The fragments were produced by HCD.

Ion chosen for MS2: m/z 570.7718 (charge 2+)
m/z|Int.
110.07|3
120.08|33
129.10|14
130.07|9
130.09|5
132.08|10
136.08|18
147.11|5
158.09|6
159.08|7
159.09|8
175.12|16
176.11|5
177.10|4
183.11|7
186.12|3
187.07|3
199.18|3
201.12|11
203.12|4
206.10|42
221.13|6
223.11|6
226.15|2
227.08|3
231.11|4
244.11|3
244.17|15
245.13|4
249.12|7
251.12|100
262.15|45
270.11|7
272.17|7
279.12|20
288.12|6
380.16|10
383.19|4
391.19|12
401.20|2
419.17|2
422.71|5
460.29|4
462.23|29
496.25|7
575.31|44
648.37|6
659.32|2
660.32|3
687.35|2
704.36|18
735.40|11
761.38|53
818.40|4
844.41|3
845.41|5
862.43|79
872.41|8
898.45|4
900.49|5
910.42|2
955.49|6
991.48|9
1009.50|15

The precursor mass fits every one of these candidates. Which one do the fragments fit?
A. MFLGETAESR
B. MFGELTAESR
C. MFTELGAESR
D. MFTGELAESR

D - MFTGELAESR. Matching b and y ions: 7 for A, 7 for B, 9 for C and 11 for D.

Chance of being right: 0.99
Labelled peaks: {"immonium F": 120.08, "y1-NH3": 158.09, "internal-TG": 159.08, "y1": 175.12, "internal-GE": 187.07, "internal-FT-CO": 221.13, "internal-FT-H2O": 231.11, "y2-NH3": 245.13, "internal-FT": 249.12, "a2": 251.12, "y2": 262.15, "internal-TGE-H2O": 270.11, "b2": 279.12, "internal-TGE": 288.12, "b3": 380.16, "y3": 391.19, "internal-TGEL": 401.20, "y8-H2O^2": 422.71, "y4": 462.23, "y9-H2O^2": 496.25, "y5": 575.31, "y6": 704.36, "y7": 761.38, "y8-H2O": 844.41, "y8": 862.43, "y9-H2O": 991.48, "y9": 1009.50}